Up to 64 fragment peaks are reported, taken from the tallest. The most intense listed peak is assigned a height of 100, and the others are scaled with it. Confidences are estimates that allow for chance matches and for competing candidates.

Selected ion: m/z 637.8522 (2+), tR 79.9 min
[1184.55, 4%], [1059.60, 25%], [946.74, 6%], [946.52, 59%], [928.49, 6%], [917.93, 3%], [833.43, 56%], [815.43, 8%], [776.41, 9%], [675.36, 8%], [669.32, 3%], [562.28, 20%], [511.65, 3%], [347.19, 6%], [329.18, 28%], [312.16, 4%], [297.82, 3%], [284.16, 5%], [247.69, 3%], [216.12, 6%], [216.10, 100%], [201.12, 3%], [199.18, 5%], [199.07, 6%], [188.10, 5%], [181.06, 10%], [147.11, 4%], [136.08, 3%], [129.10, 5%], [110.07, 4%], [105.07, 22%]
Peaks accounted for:
y1 147.11
y3 347.19
y5 562.28
y6 675.36
y7 776.41
y8 833.43
y9 946.52
y10 1059.60
b2 216.10
b3 329.18
y1-18 129.10
y8-18 815.43
b2-17 199.07
a2 188.10
int. IS 201.12
Putative IDs:
- SQILGTISQAEK | 99%
Modifications: none | Precursor error: +1.6 ppm | Share of listed intensity explained: 80% | Backbone bonds with an ion: 8 of 11 | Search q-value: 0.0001 | Protein: COX3 mRNA-specific translational activator PET494 (PET494, P07390) | Taxon: Saccharomyces cerevisiae | Observed mass: 1273.690 Da | Residues the ladder does not order: S1-Q2, S8-Q9, A10-E11

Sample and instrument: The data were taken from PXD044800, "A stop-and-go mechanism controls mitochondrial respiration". Sample from Saccharomyces cerevisiae. Sample conditions: material: mitochondria. Digestion enzyme: trypsin. Spectra from Orbitrap Exploris 480.